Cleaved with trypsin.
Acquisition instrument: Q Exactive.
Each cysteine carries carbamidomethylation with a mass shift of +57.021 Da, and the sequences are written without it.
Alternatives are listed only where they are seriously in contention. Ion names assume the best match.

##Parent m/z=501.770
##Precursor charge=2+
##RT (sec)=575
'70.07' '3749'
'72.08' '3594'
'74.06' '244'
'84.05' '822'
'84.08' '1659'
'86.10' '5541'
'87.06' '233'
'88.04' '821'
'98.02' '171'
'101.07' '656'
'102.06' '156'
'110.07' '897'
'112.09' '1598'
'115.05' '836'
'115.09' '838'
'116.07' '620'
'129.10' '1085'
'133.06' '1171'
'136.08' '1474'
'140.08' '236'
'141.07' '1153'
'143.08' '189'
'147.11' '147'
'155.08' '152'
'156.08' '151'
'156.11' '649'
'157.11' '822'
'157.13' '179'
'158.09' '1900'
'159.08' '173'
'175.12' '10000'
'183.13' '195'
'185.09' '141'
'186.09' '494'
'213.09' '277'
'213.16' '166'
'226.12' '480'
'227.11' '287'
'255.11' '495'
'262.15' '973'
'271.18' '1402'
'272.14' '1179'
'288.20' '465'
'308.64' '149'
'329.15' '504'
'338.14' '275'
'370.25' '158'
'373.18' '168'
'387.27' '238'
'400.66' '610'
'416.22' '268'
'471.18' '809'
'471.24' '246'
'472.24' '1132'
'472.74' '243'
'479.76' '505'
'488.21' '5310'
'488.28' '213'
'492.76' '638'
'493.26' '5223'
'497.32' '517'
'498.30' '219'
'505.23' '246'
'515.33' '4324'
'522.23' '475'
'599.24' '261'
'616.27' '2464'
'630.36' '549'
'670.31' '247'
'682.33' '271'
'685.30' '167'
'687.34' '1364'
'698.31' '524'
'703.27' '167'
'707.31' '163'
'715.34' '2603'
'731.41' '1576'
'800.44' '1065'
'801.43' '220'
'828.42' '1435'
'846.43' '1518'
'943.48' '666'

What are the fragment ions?
175.12 (y_1 +R) | 288.20 (y_2 +I) | 387.27 (y_3 +V) | 515.33 (y_4 +Q) | 630.36 (y_5 +D) | 731.41 (y_6 +T) | 846.43 (y_7 +D) | 272.14 (b_2 +RD) | 373.18 (b_3 +T) | 488.21 (b_4 +D) | 616.27 (b_5 +Q) | 308.64 (b_5^2) | 715.34 (b_6 +V) | 828.42 (b_7 +I) | 157.11 (y_1-18) | 158.09 (y_1-17) | 271.18 (y_2-17) | 370.25 (y_3-17) | 497.32 (y_4-18) | 498.30 (y_4-17) | 255.11 (b_2-17) | 471.18 (b_4-17) | 599.24 (b_5-17) | 698.31 (b_6-17) | 687.34 (a_6) | 492.76 (precursor-18^2) | 493.26 (precursor-17^2) | 213.16 (int. VI) | 72.08 (imm(V)) | 74.06 (imm(T)) | 84.05 (imm(Q-17)) | 86.10 (imm(L/I)) | 88.04 (imm(D)) | 101.07 (imm(Q)) | 112.09 (imm(R-17))

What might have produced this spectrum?
RDTDQVIR
P(correct): 0.99

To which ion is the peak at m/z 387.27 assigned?
The m/z 387.27 peak is y_3, meaning the last 3 residues (VIR), charge 1+.

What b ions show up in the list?
b2, b3, b4, b5, b6 and b7.